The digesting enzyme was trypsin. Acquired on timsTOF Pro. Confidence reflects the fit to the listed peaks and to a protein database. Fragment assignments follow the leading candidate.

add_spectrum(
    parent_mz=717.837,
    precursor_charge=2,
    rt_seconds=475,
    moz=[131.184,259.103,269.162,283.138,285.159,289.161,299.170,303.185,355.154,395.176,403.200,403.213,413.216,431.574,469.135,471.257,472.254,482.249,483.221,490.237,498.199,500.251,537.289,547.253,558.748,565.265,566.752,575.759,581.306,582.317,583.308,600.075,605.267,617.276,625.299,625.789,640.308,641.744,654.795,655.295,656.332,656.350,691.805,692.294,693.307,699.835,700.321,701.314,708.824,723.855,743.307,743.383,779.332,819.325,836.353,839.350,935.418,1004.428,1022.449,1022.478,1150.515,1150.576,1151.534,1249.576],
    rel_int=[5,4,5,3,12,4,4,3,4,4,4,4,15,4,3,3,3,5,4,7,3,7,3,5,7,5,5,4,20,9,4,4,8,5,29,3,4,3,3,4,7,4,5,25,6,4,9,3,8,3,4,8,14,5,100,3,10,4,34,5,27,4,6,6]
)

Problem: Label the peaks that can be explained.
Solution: 836.353 [y(8)], 1022.449 [y(10)], 625.299 [y(12) 2+], 1150.515 [y(11)], 692.294 [y(6)], 581.306 [b(6)-H2O], 413.216 [b(4)], 779.332 [y(7)], 285.159 [b(3)], 935.418 [y(9)], 605.267 [y(5)], 743.383 [b(8)], 708.824 [parent-H2O 2+], 490.237 [y(4)], 500.251 [b(5)], 656.332 [b(7)], 1249.576 [y(12)], 819.325 [y(8)-NH3], 566.752 [y(11)-H2O 2+], 1004.428 [y(10)-H2O], 483.221 [b(5)-NH3], 575.759 [y(11) 2+], 289.161 [y(2)], 299.170 [internal AVQ], 403.200 [y(3)], 472.254 [a(5)]

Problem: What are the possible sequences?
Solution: NAVQSVGSSDSNNR [very high]

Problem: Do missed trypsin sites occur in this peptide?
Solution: Zero.